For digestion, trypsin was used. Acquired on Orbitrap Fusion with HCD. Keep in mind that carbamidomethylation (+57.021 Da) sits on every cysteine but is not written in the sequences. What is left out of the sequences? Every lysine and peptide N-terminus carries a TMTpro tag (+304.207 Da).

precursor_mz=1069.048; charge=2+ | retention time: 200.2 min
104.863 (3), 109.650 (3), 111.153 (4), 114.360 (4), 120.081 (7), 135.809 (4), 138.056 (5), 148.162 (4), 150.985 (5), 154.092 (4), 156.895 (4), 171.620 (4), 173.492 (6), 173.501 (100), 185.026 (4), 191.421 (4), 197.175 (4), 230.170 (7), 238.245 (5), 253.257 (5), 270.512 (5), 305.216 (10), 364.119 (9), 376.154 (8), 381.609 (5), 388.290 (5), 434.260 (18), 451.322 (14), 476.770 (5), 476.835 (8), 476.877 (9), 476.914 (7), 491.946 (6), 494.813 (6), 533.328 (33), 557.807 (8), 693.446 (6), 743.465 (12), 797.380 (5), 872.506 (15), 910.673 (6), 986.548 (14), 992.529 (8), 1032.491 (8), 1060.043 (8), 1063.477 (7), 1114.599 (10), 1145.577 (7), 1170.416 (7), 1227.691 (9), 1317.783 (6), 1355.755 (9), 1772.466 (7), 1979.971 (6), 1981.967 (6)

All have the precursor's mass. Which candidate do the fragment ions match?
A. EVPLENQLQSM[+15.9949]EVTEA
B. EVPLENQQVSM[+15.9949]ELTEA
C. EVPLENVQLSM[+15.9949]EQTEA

(A)
b and y ions matched to peaks: 8 for A, 6 for B and 5 for C.

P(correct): 0.90
Fragment annotation:
m/z 305.216: cleaved tag
m/z 364.119: internal-SM[+15.9949]E
m/z 376.154: internal-M[+15.9949]EV
m/z 434.260: b1
m/z 533.328: b2
m/z 743.465: b4
m/z 872.506: b5
m/z 986.548: b6
m/z 1060.043: precursor-H2O^2+
m/z 1114.599: b7
m/z 1227.691: b8
m/z 1355.755: b9